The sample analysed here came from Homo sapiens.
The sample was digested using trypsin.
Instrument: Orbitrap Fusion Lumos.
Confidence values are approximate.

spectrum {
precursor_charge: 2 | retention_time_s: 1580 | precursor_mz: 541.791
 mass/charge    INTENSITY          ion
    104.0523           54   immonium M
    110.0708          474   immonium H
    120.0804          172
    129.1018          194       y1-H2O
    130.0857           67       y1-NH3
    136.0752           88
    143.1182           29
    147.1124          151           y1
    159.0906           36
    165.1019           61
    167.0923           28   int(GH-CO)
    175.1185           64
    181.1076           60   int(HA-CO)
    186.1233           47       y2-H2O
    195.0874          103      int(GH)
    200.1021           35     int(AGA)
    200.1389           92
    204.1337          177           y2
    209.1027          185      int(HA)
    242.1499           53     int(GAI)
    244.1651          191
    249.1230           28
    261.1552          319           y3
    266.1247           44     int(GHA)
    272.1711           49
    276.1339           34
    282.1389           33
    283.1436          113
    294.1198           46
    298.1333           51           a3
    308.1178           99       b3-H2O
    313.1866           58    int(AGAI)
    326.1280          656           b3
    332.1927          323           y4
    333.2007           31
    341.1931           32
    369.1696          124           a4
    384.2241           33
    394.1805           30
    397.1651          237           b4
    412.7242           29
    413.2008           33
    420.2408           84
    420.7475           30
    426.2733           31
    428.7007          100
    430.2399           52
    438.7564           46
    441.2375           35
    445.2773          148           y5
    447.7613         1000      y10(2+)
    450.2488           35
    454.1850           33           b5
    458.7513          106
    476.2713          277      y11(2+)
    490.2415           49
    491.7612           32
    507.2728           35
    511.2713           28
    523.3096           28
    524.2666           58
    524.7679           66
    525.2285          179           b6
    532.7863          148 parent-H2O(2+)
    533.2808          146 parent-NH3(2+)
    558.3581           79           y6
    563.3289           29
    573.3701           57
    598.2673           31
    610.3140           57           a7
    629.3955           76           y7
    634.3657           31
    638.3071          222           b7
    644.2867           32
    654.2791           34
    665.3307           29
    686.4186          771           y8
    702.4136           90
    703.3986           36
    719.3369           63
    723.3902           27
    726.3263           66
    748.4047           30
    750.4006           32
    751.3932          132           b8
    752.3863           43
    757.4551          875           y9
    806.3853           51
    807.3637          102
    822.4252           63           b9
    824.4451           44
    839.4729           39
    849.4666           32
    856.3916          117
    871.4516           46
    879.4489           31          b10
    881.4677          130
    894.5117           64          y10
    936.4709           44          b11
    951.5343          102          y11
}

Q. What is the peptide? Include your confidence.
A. MGHAGAIIAGGK
Confidence in the match: 99%
Alternatives: -

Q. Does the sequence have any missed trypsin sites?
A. No site was missed.

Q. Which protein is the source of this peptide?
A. Succinate--CoA ligase [ADP/GDP-forming] subunit alpha, mitochondrial (SUCLG1, P53597), residues 297 to 308.